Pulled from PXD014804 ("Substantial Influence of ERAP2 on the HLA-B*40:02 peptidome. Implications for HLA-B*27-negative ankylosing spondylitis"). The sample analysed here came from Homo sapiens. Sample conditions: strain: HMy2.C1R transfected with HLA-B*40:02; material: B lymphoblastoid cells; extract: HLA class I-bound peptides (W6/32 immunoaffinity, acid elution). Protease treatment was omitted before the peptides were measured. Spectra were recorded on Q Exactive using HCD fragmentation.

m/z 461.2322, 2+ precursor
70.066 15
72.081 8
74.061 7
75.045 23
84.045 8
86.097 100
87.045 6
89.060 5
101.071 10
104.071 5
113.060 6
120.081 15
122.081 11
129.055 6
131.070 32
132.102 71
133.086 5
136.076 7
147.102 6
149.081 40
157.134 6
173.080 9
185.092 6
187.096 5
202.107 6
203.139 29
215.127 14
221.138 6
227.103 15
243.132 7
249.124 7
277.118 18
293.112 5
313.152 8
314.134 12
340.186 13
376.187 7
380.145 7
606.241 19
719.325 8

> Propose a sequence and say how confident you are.
YESPEIAL
Chance of being right: 0.99

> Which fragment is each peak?
y1 at 132.10, y2 at 203.14, b2 at 293.11, b3 at 380.15, b5 at 606.24, b6 at 719.33, internal SP at 185.09, internal PE at 227.10, internal EI at 243.13, internal ESP at 314.13, internal PEI at 340.19, immonium P at 70.07, immonium E-H2O at 84.05, immonium L/I at 86.10, immonium Y at 136.08

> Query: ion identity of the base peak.
For m/z 86.097, the assignment is immonium L/I: the immonium ion of leucine or isoleucine.

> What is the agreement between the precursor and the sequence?
The expected m/z is 461.2318, making the error +0.8 ppm.

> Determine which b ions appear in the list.
b2, b3, b5 and b6.